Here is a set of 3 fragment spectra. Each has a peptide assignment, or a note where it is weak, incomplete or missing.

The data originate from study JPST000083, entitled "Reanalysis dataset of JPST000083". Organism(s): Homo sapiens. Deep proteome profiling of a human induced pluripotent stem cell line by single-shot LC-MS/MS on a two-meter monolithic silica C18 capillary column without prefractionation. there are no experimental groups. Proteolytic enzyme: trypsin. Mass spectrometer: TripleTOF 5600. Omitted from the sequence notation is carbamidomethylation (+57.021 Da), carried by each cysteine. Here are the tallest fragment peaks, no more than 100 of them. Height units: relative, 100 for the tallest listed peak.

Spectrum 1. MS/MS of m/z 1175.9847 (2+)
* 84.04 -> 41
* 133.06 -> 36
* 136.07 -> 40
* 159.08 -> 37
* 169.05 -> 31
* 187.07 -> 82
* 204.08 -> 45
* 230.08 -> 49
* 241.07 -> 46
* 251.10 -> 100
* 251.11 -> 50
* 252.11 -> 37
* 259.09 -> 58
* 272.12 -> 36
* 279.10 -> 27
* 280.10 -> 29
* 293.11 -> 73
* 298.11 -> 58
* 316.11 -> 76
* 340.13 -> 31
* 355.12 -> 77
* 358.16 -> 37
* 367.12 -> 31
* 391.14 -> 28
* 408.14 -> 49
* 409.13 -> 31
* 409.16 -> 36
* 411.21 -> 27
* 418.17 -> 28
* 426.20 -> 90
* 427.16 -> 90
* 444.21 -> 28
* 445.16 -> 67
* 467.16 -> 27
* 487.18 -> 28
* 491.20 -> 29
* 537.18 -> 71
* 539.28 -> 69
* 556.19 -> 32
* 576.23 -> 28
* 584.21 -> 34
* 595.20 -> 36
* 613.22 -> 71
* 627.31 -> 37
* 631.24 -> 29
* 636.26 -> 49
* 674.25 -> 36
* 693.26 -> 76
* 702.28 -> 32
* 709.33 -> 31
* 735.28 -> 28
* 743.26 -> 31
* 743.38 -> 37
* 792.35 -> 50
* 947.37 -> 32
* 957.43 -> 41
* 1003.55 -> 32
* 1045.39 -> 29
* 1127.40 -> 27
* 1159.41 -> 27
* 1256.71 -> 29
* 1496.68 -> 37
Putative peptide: DNLTLWTSENQGDEGDAGEGEN, 60%
Precursor neutral mass: 2349.955 Da
Identified fragments:
426.20,b4-H2O
539.28,b5-H2O
230.08,b2
743.38,b6
576.23,y6
444.21,b4
487.18,y5-H2O
1159.41,y12-H2O

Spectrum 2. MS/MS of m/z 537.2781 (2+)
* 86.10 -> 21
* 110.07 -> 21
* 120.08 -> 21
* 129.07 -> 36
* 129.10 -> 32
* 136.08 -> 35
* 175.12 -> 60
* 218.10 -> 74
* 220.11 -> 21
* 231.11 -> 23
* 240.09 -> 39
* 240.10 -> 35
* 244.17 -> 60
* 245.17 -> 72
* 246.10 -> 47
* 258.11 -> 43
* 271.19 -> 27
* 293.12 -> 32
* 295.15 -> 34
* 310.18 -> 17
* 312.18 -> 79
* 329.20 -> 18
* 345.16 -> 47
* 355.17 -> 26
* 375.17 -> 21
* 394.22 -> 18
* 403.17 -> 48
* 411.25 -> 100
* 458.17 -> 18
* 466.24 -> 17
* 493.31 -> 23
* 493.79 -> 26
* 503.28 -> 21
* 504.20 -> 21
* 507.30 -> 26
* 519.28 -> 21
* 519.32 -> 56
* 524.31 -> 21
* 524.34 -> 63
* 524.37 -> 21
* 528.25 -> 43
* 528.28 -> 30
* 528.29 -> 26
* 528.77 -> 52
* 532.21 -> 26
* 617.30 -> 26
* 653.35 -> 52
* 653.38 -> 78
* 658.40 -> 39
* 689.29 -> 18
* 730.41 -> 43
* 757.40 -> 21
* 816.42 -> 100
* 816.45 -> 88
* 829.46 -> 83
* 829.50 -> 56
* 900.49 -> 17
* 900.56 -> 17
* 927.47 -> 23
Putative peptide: EQYELVHR, 90%
Modifications: none | Chemical formula: C47H72N14O15 | Species: Homo sapiens | Precursor neutral mass: 1072.542 Da
Identified fragments:
816.42,y6
411.25,y3
312.18,y2
653.38,y5
524.34,y4
175.12,y1
403.17,b3-H2O
258.11,b2
136.08,Y immonium
240.10,b2-H2O
295.15,y2-NH3
528.28,prec-H2O 2+
507.30,y4-NH3
532.21,b4-H2O
927.47,y7-NH3
86.10,L/I immonium
110.07,H immonium
394.22,y3-NH3

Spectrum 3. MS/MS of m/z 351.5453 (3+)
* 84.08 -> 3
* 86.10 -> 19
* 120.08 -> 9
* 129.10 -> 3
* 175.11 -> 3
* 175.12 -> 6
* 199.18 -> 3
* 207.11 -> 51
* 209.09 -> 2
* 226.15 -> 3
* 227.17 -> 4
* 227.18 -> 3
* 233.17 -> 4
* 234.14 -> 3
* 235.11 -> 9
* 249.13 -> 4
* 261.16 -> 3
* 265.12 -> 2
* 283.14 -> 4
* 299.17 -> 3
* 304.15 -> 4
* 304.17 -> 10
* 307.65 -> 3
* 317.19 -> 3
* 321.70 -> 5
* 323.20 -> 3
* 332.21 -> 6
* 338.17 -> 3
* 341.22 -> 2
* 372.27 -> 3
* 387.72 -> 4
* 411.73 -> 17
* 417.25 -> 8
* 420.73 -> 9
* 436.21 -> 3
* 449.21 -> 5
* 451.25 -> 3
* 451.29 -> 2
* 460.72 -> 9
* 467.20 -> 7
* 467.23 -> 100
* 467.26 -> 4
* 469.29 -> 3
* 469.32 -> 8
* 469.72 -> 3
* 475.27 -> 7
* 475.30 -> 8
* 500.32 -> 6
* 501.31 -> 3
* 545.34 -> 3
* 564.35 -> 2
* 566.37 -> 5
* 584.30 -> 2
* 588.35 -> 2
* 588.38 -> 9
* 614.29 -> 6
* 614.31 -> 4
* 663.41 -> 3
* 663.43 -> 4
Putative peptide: IFEPPPPKK, 40%
Precursor neutral mass: 1051.614 Da
Identified fragments:
86.10,L/I immonium
120.08,F immonium
469.32,y4
332.21,y6 2+
566.37,y5
233.17,a2
663.43,y6
372.27,y3
84.08,K-NH3 immonium
261.16,b2
584.30,b5